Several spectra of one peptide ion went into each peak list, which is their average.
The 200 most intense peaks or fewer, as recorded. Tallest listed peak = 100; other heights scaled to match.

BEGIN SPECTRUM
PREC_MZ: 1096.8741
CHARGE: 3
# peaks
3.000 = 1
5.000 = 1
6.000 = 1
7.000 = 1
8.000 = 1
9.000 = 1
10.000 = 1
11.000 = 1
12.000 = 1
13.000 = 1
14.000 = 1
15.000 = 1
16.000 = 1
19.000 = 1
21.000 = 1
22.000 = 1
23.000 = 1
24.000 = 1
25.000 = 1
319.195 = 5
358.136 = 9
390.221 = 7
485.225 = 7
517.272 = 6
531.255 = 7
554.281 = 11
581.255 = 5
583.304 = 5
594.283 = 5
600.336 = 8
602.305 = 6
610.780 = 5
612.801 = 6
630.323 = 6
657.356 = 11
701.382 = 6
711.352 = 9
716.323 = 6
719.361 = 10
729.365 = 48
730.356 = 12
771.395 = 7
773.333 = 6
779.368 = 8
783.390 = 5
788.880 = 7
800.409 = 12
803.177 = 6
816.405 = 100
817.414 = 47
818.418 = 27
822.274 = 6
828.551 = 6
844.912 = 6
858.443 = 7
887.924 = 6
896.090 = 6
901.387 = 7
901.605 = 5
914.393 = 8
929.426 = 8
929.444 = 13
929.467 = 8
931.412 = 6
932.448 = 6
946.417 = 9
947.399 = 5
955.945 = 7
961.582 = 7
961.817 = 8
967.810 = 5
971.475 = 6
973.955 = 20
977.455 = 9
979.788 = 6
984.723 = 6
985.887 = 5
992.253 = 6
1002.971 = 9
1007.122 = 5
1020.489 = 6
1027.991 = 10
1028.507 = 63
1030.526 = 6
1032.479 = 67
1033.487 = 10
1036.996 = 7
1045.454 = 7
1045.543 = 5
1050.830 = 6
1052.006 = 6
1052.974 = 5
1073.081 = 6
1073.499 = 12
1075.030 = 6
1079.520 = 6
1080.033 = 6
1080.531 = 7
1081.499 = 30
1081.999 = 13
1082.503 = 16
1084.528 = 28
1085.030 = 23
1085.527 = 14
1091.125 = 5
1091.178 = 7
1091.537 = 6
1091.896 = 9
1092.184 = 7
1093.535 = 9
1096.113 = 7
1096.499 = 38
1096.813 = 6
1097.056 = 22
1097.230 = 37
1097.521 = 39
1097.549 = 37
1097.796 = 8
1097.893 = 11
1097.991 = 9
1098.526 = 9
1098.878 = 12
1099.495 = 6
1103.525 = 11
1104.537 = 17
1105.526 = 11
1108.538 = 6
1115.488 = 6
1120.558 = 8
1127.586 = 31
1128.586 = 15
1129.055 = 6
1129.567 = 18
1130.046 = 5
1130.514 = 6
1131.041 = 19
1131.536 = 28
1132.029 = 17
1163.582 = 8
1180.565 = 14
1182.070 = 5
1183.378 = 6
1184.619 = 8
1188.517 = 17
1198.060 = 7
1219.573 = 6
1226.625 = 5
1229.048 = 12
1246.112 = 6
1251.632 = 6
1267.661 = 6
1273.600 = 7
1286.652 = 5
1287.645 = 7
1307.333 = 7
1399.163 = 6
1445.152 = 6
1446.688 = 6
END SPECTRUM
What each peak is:
319.195,y3 +ATK
390.221,y4 +A
719.361,y8
816.405,y9 +P
1032.479,y11 +SE
1103.525,y12 +A
1446.688,y15 +ETL
887.924,y18^2 +SLQ
973.955,y20^2 +N(+0.98)G
1052.974,y22^2 +TG
1081.499,y23^2 +G
1131.041,y24^2 +V
1180.565,y25^2 +V
1445.152,y30^2
1020.489,y32^3 +AV
630.323,b6
729.365,b7 +V
800.409,b8 +A
929.467,b9 +E
1028.507,b10 +V
1127.586,b11 +V
1184.619,b12 +G
779.368,y16-NH3^2
711.352,b7-H2O
783.390,b8-NH3
1267.661,b13-H2O
602.305,a6
701.382,a7
1091.178,parent-NH3^3
730.356,b7 13C
817.414,y9 13C
818.418,y9 13C2
1033.487,y11 13C
1081.999,y23^2 13C
1082.503,y23^2 13C2
1128.586,b11 13C
1131.536,y24^2 13C
1132.029,y24^2 13C2
Best match: TQAVETVAEVVGTGN(+0.98)GSLQETLASEPSANGAATK (80%); else TQAVETVAEVVGTGNGSLQ(+0.98)ETLASEPSANGAATK (20%)

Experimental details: Taxon: Zea mays. Fragmentation was done with CID.